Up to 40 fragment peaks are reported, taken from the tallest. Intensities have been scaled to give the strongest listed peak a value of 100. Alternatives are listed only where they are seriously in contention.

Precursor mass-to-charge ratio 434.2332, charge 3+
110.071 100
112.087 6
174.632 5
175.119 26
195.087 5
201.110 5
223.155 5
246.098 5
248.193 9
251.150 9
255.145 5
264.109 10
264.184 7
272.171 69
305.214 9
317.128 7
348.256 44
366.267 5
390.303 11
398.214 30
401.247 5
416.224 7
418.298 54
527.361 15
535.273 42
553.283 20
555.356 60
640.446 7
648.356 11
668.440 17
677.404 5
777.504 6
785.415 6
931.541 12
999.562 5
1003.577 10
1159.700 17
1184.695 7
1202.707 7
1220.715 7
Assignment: [TMTpro]-LHLHGS[Phospho]PR (0.99)
Modifications: a TMTpro tag on the N-terminus and phosphorylation on S6
Calculated mass: 1299.6774 Da
Mass error: +0.3 ppm
Matched intensity: 73%
Backbone bonds with an ion: 5 of 7
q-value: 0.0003
Observed mass: 1299.678 Da
Order taken from the database: H4-S6
Labelled peaks:
m/z 110.07: immonium H
m/z 112.09: immonium R-NH3
m/z 175.12: y1
m/z 195.09: int HG
m/z 223.16: int HL-CO
m/z 251.15: int HL
m/z 255.15: y2-NH3
m/z 272.17: y2
m/z 305.21: whole tag
m/z 317.13: y5++
m/z 390.30: a1
m/z 398.21: y4-H3PO4
m/z 418.30: b1
m/z 527.36: a2
m/z 535.27: y5-H3PO4
m/z 555.36: b2
m/z 640.45: a3
m/z 648.36: y6-H3PO4
m/z 668.44: b3
m/z 785.42: y7-H3PO4
m/z 931.54: b6-H3PO4

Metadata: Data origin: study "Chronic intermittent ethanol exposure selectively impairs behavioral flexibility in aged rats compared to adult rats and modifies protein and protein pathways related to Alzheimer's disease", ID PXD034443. Organism(s): Rattus norvegicus. Sample details: material: hippocampus; time: aged (70 weeks old at start); extract: phosphopeptide enrichment; tmt mix: ethanol gavage and water gavage rats; fraction: 5. Proteolysis was carried out with trypsin. Instrument for these spectra: Q Exactive HF.